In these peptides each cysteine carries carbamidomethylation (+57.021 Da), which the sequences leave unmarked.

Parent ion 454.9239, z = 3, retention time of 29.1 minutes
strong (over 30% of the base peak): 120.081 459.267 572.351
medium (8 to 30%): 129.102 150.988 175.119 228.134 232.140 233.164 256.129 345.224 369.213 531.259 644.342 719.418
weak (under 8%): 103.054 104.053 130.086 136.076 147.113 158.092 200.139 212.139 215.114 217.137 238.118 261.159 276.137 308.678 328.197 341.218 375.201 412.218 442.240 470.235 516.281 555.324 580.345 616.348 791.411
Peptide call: M[Oxidation]KPSAIFLNLGR
Confidence in the match: almost certain, 98%
Mass error: +0.7 ppm
Bond coverage: 8 of 11
Protein: 2-hydroxyacid dehydrogenase (RIL182_03863, A0AAQ2UFW5)
Taxon: Roseburia intestinalis
Order not fixed by the main ion series: M1-K2, P3-A5
Ions assigned:
- Imm-M, 104.053
- Imm-F, 120.081
- y1-NH3, 158.092
- y1, 175.119
- internal LN-CO, 200.139
- b2-CH4SO, 212.139
- y2-NH3, 215.114
- internal LN, 228.134
- y2, 232.140
- internal IF-CO, 233.164
- internal PSA-H2O, 238.118
- internal PSA, 256.129
- internal IF, 261.159
- b2, 276.137
- y3-NH3, 328.197
- internal LNL, 341.218
- y3, 345.224
- internal PSAI, 369.213
- internal FLN, 375.201
- y4-NH3, 442.240
- y4, 459.267
- internal PSAIF, 516.281
- b5, 531.259
- y5-NH3, 555.324
- y5, 572.351
- b6-CH4SO, 580.345
- a6, 616.348
- b6, 644.342
- y6, 719.418
- b7, 791.411

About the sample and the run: Organism: Roseburia intestinalis L1-82. Sample conditions: strain: L1-82; genome: PRJNA30005; medium: YCFA with 0.5% glucose; time: mid-exponential phase. Digestion was done with trypsin. Spectra were acquired by HCD fragmentation; the instrument was Q Exactive.